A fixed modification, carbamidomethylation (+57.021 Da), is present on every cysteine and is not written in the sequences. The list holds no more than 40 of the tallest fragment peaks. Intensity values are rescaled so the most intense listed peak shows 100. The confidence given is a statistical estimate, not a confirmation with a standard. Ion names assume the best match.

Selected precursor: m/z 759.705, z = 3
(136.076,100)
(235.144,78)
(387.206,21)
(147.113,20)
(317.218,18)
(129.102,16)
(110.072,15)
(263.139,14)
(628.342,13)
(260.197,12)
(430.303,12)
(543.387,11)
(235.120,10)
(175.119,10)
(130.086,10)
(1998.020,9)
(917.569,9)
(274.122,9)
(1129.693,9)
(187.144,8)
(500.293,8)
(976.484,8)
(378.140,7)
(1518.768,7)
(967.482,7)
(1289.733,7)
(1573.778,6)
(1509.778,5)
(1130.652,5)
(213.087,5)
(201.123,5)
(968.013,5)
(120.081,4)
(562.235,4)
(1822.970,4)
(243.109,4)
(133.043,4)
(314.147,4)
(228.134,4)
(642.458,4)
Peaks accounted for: {"y1": 147.11, "y2": 260.20, "y3": 317.22, "y4": 430.30, "y5": 543.39, "y6": 642.46, "y9": 917.57, "y14": 1573.78, "b2": 263.14, "y1-H2O": 129.10, "y1-NH3": 130.09, "y14-CH4SO": 1509.78, "a2": 235.14, "TV internal": 201.12, "PD internal": 213.09, "VQ internal": 228.13, "QN internal": 243.11, "QNA internal": 314.15, "imm. H": 110.07, "imm. C(cam)": 133.04, "imm. Y": 136.08}
Sequence: YVQNAQHM(+15.99)CPDSSTVLLGIK
Confidence in the match: 0.90
Other candidates: nothing close
Modifications: oxidation on M8 | Chemical formula: C97H157N27O32S2 | Theoretical neutral mass: 2276.0929 Da | Share of listed intensity explained: 70% | Backbone bonds with an ion: 9 of 19 | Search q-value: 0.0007 | Precursor neutral mass: 2276.093 Da

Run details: Species listed for the study: Spodoptera frugiperda and Trichoplusia ni. Recorded for this sample: strain: Sf21; material: cells; extract: tryptic peptides, high pH reversed-phase prefractionated; method: MaxQuant Andromeda peak list, HCD FTMS. Proteolysis: trypsin. These are deconvoluted peaks, so an ion of higher charge, the precursor included, can appear at its 1+ m/z.